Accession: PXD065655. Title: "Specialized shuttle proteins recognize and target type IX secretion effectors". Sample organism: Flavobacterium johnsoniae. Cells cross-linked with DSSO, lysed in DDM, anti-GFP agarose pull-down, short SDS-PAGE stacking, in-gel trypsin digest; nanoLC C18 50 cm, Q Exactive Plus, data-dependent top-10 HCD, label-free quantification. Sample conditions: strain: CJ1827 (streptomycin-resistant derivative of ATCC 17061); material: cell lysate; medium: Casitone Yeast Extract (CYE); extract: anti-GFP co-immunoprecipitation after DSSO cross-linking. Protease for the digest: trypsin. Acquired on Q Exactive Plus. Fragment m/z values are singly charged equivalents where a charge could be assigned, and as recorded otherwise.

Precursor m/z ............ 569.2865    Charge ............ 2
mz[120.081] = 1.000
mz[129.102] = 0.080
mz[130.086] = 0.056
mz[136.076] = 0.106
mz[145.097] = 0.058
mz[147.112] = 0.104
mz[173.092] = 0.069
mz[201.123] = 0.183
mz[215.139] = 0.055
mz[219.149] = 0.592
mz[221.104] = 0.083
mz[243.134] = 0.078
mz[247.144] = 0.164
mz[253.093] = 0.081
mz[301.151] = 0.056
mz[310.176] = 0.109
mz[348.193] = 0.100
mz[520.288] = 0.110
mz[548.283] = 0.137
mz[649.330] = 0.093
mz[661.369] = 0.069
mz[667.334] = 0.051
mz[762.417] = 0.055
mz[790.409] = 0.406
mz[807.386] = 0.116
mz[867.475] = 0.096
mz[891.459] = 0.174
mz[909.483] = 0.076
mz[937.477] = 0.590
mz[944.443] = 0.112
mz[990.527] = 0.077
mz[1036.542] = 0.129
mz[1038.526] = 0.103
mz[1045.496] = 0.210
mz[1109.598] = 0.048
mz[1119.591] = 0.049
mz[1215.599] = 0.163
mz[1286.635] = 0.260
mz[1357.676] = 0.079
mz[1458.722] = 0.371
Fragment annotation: none
Interpretation: none found
Neutral mass: 1136.558 Da